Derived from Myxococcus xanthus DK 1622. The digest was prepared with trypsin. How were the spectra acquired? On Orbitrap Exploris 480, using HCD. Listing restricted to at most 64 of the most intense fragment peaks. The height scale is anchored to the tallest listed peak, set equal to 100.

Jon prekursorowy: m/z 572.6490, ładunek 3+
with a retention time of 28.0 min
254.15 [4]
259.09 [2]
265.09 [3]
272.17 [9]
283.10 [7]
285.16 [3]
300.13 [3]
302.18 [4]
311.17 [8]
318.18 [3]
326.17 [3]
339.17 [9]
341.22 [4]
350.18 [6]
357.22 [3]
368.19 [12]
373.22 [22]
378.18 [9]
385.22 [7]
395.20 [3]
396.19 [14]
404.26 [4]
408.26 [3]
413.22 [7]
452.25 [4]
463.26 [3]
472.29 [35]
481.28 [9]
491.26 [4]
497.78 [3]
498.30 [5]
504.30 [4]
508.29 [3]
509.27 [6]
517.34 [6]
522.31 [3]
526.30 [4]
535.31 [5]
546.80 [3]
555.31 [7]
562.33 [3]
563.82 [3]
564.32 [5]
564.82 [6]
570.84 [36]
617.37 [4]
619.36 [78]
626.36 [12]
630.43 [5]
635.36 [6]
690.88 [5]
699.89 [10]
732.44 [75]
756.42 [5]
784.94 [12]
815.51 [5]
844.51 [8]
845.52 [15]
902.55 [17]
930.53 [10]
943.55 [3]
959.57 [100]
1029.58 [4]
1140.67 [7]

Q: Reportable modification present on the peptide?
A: No, nothing to report.

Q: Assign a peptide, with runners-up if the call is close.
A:
- FGLEEPLDGQILTKR, near certain, 99%

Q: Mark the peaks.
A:
y10^2: 570.84
y14^2: 784.94
y11-H2O^2: 626.36
y12^2: 699.89
y8: 930.53
y10: 1140.67
y11^2: 635.36
y4: 517.34
y12-H2O^2: 690.88
y13^2: 756.42
y7: 815.51
y5: 630.43
y3: 404.26
y9^2: 522.31
b3: 318.18
y10-NH3^2: 562.33
y7^2: 408.26

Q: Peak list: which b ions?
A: b3.

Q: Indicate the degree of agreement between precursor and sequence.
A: The error is -0.1 ppm, given a calculated m/z of 572.6491.